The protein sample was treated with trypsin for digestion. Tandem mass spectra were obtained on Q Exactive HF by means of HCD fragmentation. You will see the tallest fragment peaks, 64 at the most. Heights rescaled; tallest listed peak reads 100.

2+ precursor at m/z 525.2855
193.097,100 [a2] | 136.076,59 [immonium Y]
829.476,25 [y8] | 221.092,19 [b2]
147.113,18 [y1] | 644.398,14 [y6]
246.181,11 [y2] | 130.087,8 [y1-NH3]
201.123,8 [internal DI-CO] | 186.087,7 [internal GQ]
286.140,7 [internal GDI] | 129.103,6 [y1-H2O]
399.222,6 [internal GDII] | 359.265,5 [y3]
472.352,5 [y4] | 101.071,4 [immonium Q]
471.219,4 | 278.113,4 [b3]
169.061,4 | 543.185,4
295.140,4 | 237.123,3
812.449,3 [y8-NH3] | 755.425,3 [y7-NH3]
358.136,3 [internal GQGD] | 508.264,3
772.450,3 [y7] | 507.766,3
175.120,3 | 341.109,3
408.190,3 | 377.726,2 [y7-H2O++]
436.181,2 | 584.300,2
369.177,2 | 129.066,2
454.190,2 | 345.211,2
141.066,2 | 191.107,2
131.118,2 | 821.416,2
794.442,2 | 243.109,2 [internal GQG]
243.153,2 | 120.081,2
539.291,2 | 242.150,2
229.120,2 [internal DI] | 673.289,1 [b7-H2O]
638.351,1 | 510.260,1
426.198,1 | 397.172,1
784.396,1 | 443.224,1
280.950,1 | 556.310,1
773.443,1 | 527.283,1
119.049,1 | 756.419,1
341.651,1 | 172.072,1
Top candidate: GYGQGDIIVK, probability 0.99
Monoisotopic mass: 1048.5553 Da
Precursor error: +1.1 ppm
Measured neutral mass: 1048.556 Da
Order not shown by the fragments: G1-Y2, G5-D6